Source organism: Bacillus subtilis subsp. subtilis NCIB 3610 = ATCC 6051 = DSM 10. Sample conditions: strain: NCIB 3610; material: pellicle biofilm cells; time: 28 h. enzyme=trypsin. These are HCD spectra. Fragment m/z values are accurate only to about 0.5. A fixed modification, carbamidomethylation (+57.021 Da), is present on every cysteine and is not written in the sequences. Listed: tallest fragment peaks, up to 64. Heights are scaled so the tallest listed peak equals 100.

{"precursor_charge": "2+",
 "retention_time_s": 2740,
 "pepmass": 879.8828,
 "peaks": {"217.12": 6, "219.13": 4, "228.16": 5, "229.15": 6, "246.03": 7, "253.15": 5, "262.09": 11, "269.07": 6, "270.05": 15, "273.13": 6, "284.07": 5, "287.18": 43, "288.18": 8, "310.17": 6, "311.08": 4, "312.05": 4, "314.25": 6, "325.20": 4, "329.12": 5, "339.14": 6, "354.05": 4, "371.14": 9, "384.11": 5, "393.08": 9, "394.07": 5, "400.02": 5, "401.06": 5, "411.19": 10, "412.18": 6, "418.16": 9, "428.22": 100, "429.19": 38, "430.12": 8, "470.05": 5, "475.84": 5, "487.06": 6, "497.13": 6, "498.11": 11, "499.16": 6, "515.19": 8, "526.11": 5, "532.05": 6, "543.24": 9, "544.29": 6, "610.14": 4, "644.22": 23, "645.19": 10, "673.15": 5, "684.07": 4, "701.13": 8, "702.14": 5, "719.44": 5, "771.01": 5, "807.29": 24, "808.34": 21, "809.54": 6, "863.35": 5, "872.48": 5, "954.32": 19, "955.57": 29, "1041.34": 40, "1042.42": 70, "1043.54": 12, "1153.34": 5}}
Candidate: NGDMNWSFYTDGPVR (99%)
Modifications: none
Molecular formula: C77H107N21O25S
Precursor mass error: +2.4 ppm
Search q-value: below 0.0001
Source protein: Uncharacterized protein YxaL (yxaL, P42111)
Residues: 332-346
Taxon: Bacillus subtilis
Measured neutral mass: 1757.751 Da
Residues the ladder does not order: N1-D3, P13-R15
Fragment assignments: 269.07 -> b3-H2O, 270.05 -> b3-NH3, 287.18 -> b3, 354.05 -> y3-NH3, 371.14 -> y3, 400.02 -> b4-H2O, 411.19 -> y4-NH3, 418.16 -> b4, 428.22 -> y4, 429.19 -> y4 isotope, 515.19 -> b5-NH3, 526.11 -> y5-NH3, 532.05 -> b5, 543.24 -> y5, 644.22 -> y6, 645.19 -> y6 isotope, 701.13 -> b6-NH3, 807.29 -> y7, 954.32 -> y8, 1041.34 -> y9